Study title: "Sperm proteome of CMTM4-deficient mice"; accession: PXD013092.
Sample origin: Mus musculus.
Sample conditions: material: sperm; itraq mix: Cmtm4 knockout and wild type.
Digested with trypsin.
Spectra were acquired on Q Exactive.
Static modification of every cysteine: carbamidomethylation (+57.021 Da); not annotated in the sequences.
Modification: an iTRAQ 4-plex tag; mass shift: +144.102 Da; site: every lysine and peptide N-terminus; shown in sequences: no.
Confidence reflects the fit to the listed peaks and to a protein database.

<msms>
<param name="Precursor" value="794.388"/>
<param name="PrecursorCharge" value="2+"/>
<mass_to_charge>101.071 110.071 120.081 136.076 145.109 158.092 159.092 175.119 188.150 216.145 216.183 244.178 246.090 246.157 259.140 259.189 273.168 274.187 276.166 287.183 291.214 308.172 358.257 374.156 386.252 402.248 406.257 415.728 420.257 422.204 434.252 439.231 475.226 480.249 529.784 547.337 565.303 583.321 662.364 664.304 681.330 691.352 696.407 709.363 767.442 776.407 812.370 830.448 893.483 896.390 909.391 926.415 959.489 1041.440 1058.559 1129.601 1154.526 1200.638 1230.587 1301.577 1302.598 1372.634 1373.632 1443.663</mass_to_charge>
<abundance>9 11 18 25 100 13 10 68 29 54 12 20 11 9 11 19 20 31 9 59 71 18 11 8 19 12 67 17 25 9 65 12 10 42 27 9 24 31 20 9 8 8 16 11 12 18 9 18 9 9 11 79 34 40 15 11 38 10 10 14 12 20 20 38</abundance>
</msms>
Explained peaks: 175.119 y1 +R, 276.166 y2 +T, 439.231 y3 +Y, 681.330 y5 +NQ, 812.370 y6 +M, 926.415 y7 +N, 1041.440 y8 +D, 1154.526 y9 +I, 1372.634 y11 +AF, 216.145 b1 +A, 287.183 b2 +A, 434.252 b3 +F, 547.337 b4 +I, 662.364 b5 +D, 776.407 b6 +N, 158.092 y1-NH3, 259.140 y2-NH3, 422.204 y3-NH3, 664.304 y5-NH3, 909.391 y7-NH3, 188.150 a1, 259.189 a2, 406.257 a3, 246.090 int(NM), 101.071 immonium Q, 120.081 immonium F, 136.076 immonium Y, 145.109 whole tag, 1373.632 y11 isotope
Assignment: AAFIDNMNQYTR (99%)
Modified residues: only the fixed ones
Elemental formula: C66[13C]3H106N19[15N]O21S
Calculated mass: 1586.7633 Da
Explained intensity: 57%
Protein: Kynurenine--oxoglutarate transaminase 3 (Kyat3, Q71RI9)
Protein's organism: Mus musculus
Measured neutral mass: 1586.761 Da